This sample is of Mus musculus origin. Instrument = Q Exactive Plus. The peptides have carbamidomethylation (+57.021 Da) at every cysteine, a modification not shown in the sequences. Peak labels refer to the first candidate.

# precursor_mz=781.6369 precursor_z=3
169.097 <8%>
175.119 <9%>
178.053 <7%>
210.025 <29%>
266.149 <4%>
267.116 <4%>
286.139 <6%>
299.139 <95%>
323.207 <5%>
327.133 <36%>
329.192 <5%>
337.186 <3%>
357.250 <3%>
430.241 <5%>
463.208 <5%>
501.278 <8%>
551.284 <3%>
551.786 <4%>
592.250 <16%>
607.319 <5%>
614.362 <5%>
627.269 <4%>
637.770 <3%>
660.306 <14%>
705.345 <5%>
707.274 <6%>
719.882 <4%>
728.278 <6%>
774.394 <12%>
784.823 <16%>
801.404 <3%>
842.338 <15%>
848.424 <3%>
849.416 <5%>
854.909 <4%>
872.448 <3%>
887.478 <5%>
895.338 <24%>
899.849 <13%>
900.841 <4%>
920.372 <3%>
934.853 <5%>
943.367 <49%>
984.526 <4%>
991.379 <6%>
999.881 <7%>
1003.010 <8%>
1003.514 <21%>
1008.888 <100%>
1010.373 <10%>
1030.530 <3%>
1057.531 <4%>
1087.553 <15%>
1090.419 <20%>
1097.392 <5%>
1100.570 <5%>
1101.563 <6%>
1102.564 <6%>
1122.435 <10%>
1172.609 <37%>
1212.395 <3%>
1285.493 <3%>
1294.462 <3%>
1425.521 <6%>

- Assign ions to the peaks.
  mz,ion
175.119,y1 +R
463.208,y3 +QC
592.250,y4 +E
707.274,y5 +D
895.338,y7 +GM
1010.373,y8 +D
1097.392,y9 +S
728.278,y12^2 +SRD
784.823,y13^2 +I
842.338,y14^2 +D
899.849,y15^2 +D
943.367,y16^2 +S
1008.888,y17^2 +M
1090.419,y18^2 +Y
327.133,b2 +YY
934.853,y16-NH3^2
999.881,y17-H2O^2
299.139,a2

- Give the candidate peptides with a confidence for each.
  YYMSDDISRDSDGMDEQCR
Chance of being right: 0.99

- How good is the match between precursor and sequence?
  Compared with the calculated m/z (781.6368), the error amounts to +0.1 ppm.